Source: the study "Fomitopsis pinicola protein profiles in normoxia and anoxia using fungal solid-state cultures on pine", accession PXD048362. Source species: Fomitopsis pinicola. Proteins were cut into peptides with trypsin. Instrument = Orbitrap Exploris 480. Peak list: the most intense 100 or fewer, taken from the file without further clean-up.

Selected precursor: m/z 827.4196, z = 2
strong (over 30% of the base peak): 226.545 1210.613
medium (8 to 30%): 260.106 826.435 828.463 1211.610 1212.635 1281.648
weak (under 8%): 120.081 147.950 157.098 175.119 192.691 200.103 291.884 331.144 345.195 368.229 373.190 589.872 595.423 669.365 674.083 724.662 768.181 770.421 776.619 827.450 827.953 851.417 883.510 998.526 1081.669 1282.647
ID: AGMIAPDDITFAYLR
Estimated probability: 0.99
PTMs: none
Share of listed intensity explained: 43%
Source protein: 3-isopropylmalate dehydratase (FOMPIDRAFT_1036341, S8E9Z5)
Residues: 242-256
Order not fixed by the main ion series: A1-M3, P6-D7, F11-L14
Annotation: 120.081 [imm(F)]; 175.119 [y1]; 260.106 [b3]; 345.195 [a4]; 373.190 [b4]; 669.365 [y5]; 770.421 [y6]; 883.510 [y7]; 998.526 [y8]; 1210.613 [y10]; 1211.610 [y10 iso1]; 1281.648 [y11]; 1282.647 [y11 iso1]